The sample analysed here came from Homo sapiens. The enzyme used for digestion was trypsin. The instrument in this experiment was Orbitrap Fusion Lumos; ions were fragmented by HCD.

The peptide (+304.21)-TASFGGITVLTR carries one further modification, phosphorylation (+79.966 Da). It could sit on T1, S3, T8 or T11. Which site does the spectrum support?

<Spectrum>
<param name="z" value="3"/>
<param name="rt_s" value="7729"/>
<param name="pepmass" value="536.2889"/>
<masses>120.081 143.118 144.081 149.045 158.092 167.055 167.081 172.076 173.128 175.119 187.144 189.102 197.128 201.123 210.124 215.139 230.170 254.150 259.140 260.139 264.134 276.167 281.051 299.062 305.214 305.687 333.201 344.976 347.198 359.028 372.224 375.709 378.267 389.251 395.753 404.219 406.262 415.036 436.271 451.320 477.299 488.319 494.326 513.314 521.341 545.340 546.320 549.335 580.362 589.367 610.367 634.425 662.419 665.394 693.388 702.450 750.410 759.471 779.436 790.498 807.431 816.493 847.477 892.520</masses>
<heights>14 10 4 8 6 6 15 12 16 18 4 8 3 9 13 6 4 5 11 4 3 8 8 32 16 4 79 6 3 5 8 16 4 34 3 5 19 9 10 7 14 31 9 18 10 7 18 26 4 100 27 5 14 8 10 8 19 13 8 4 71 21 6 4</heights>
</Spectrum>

What is seen for b1 at 406.262 and b2 at 477.299 fits S3 and does not fit T1. The observation of y5 at 589.367, y7 at 759.471 and y8 at 816.493 is consistent with S3 and inconsistent with T8. y3 at 389.251, y4 at 488.319 and y5 at 589.367 can be matched with the modification on S3, but not with it on T11. Modification site S3, peptide (+304.21)-TAS(+79.97)FGGITVLTR.

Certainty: 0.99
Annotated peaks:
175.119 → y1
276.167 → y2
389.251 → y3
488.319 → y4
589.367 → y5
702.450 → y6
759.471 → y7
816.493 → y8
406.262 → b1
477.299 → b2
158.092 → y1-NH3
259.140 → y2-NH3
372.224 → y3-NH3
546.320 → b3-H3PO4
693.388 → b4-H3PO4
750.410 → b5-H3PO4
807.431 → b6-H3PO4
378.267 → a1
173.128 → internal TV-CO
187.144 → internal IT-CO
197.128 → internal IT-H2O
201.123 → internal TV
215.139 → internal IT
120.081 → Imm-F
305.214 → whole tag